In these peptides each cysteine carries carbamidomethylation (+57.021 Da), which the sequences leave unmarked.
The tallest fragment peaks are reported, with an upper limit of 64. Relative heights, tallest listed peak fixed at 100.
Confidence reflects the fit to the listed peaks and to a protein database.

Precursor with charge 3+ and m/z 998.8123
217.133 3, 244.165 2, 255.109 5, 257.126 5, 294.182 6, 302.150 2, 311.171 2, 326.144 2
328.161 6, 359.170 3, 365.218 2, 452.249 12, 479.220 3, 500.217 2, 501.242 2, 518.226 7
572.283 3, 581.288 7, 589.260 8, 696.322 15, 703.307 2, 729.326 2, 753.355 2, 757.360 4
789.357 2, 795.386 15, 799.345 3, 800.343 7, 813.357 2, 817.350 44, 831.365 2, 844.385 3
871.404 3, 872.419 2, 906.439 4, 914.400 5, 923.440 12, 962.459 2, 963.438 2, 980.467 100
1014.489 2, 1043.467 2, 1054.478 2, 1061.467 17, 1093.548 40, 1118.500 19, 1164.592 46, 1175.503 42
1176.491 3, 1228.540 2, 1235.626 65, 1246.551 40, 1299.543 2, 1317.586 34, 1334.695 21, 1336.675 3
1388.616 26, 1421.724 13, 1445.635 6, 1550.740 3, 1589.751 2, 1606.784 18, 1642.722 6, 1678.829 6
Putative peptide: M[Oxidation]PTTAAGGNPFGGAAAGQSVAALGQVDESAFK (confidence 0.99)
Theoretical neutral mass: 2993.4189 Da
Precursor mass error: -1.3 ppm
Intensity explained: 91%
Bond coverage: 25 of 31
Source protein: DUF2433 domain-containing protein (SMACR_00681, A0A8S8ZWR2)
Protein positions: 344-375
Taxon: Sordaria macrospora
Residues whose order the peaks leave open: M1-A5, F31-K32
Ions assigned:
m/z 294.182: y_2
m/z 365.218: y_3
m/z 452.249: y_4
m/z 581.288: y_5
m/z 696.322: y_6
m/z 795.386: y_7
m/z 923.440: y_8
m/z 980.467: y_9
m/z 1093.548: y_10
m/z 1164.592: y_11
m/z 1235.626: y_12
m/z 1334.695: y_13
m/z 1421.724: y_14
m/z 1606.784: y_16
m/z 518.226: b_5
m/z 589.260: b_6
m/z 703.307: b_8
m/z 817.350: b_9
m/z 914.400: b_10
m/z 1061.467: b_11
m/z 1118.500: b_12
m/z 1175.503: b_13
m/z 1246.551: b_14
m/z 1317.586: b_15
m/z 1388.616: b_16
m/z 1445.635: b_17
m/z 962.459: y_9-H2O
m/z 963.438: y_9-NH3
m/z 500.217: b_5-H2O
m/z 753.355: b_9-CH4SO
m/z 799.345: b_9-H2O
m/z 1043.467: b_11-H2O
m/z 1228.540: b_14-H2O
m/z 1642.722: b_19-H2O
m/z 789.357: a_9
m/z 257.126: int AGQ
m/z 302.150: int PFG
m/z 326.144: int GGNP
m/z 328.161: int AAGQ
m/z 359.170: int NPF
m/z 501.242: int PFGGAA

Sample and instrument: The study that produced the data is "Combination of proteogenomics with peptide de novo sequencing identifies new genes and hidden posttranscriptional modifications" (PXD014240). Sample from Sordaria macrospora. Recorded for this sample: strain: R19027 (wild type); genotype: wild type; genome: PRJNA391581; material: mycelium; time: 7 days; medium: BMM liquid medium; method: trypsin digestion, pH 8. Protein cleavage by trypsin.